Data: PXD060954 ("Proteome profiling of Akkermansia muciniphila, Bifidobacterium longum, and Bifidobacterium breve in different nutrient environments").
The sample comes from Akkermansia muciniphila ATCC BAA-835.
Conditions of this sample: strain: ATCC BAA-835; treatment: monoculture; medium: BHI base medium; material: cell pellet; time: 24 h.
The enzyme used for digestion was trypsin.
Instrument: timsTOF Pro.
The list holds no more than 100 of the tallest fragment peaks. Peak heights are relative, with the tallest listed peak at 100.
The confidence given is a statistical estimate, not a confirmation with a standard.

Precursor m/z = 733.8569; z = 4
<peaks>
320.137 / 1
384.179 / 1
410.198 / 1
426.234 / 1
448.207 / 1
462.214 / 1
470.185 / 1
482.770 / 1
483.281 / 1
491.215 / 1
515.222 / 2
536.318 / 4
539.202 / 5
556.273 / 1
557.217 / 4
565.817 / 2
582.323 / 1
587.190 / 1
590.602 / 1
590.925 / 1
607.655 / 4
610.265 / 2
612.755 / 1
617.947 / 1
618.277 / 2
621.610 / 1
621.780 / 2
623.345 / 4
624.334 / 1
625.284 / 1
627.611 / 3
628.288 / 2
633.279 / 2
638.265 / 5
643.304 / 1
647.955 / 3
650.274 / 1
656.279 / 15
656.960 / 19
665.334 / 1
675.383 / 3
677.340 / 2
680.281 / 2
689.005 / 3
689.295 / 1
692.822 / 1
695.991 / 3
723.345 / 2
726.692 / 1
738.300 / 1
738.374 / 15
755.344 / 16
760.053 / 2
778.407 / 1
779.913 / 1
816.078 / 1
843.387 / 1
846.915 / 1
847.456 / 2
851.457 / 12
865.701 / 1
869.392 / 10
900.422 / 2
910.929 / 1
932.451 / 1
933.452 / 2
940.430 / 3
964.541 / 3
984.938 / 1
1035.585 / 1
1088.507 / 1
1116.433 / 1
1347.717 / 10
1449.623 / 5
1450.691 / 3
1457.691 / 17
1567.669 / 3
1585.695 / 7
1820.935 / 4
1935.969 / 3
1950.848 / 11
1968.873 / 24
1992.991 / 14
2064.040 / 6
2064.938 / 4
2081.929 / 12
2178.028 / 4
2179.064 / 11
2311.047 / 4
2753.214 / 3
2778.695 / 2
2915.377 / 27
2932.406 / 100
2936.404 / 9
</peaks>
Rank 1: HTC[+57.0215]ASVVNAGDGAHAHPSQALLDSFTIR, near certain
Formula: C124H194N40O41S; Calculated monoisotopic mass: 2931.4046 Da; Precursor mass error: -2.1 ppm; Share of listed intensity explained: 69%; Bonds covered: 18 of 27; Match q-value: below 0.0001; Organism: Akkermansia muciniphila; Neutral mass: 2931.398 Da; Order not fixed by the main ion series: T2-A4, G12-H14, A15-H16, P17-S18, F25-R28
Labelled peaks: 2932.406 precursor, 1968.873 b20, 656.960 b20^3, 755.344 b7, 738.374 y6, 656.279 b6, 1992.991 y19, 2081.929 b21, 851.457 y7, 1950.848 b20-18, 869.392 b8, 1347.717 y12, 1585.695 b16, 2064.040 y20, 638.265 b6-18, 539.202 b5-18, 536.318 y4, 557.217 b5, 623.345 y5, 2064.938 b21-17, 2178.028 y21, 1820.935 y17, 607.655 y17^3, 964.541 y8, 1567.669 b16-18, 1935.969 y18, 940.430 b9, 628.288 a6, 633.279 b19^3, 426.234 y7^2, 590.602 b18^3, 1035.585 y9, 470.185 b4, 932.451 y27^3, 462.214 b9-17^2, 482.770 y8^2, 984.938 b20^2, 778.407 y14^2, 689.295 b14^2, 582.323 y10^2, 726.692 y21^3